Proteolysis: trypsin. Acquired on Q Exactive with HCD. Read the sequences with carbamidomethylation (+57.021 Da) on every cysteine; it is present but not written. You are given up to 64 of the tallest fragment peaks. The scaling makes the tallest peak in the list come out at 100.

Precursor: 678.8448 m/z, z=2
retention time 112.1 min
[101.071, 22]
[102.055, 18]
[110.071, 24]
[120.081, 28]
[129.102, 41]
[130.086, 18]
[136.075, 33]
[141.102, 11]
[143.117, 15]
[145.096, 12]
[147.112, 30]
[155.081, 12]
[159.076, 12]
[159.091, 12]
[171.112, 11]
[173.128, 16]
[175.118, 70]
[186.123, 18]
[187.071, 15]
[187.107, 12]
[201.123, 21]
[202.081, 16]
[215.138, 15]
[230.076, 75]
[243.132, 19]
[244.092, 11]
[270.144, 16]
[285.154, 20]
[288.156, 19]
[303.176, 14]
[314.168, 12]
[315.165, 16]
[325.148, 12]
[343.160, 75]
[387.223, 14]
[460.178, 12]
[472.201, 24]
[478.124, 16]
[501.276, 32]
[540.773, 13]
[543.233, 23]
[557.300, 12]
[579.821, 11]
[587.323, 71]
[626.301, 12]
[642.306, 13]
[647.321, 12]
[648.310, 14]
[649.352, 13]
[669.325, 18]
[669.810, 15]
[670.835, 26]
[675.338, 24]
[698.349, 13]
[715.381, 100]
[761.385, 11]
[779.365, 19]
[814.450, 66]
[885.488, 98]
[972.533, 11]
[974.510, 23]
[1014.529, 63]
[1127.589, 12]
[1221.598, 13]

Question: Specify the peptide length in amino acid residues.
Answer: A total of 12 residues.

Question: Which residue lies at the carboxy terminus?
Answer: Arginine [R].

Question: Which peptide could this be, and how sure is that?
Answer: NDLEAVQGNIQR - 0.99

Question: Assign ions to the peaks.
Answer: {"101.07": "Imm-Q", "102.06": "Imm-E", "143.12": "int. AV-CO", "171.11": "int. AV", "175.12": "y1+", "202.08": "a2+", "215.14": "int. LE-CO", "230.08": "b2+", "243.13": "int. LE", "285.15": "int. VQG", "303.18": "y2+", "314.17": "int. LEA", "315.17": "a3+", "325.15": "b3-H2O+", "343.16": "b3+", "472.20": "b4+", "543.23": "b5+", "587.32": "y5+", "642.31": "b6+", "698.35": "y6-NH3+", "715.38": "y6+", "814.45": "y7+", "885.49": "y8+", "1014.53": "y9+"}

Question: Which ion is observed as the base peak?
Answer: Peak m/z 715.381 -> y6+: the last 6 residues (QGNIQR), charge 1+.